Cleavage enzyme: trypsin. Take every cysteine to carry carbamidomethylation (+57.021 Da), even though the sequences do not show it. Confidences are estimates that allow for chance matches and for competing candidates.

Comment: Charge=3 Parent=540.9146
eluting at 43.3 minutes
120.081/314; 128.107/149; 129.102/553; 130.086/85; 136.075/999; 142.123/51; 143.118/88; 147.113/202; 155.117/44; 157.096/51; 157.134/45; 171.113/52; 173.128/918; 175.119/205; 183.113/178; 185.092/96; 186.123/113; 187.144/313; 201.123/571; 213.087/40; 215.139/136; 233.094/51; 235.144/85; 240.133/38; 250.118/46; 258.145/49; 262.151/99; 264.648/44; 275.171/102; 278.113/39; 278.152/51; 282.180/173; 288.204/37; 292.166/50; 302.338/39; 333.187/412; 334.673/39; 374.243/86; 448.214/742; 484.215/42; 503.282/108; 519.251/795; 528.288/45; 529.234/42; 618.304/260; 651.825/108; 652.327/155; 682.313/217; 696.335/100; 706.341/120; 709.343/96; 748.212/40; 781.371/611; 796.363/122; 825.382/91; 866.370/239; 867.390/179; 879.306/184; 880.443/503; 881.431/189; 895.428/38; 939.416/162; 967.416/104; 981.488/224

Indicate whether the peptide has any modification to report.
No modification to report.

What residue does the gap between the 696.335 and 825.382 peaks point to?
gap=129.047; residue=glutamate (E); residue mass=129.043

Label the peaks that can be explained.
- 175.119: y1
- 262.151: y2
- 333.187: y3
- 448.214: y4
- 519.251: y5
- 682.313: y6
- 796.363: y7
- 292.166: b2
- 696.335: b6
- 825.382: b7
- 939.416: b8
- 120.081: immonium F
- 136.075: immonium Y

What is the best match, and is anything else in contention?
1. YKEFGAENYADASR (prob. 0.99)

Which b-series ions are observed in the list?
b2, b6, b7 and b8.

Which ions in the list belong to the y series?
y1, y2, y3, y4, y5, y6 and y7.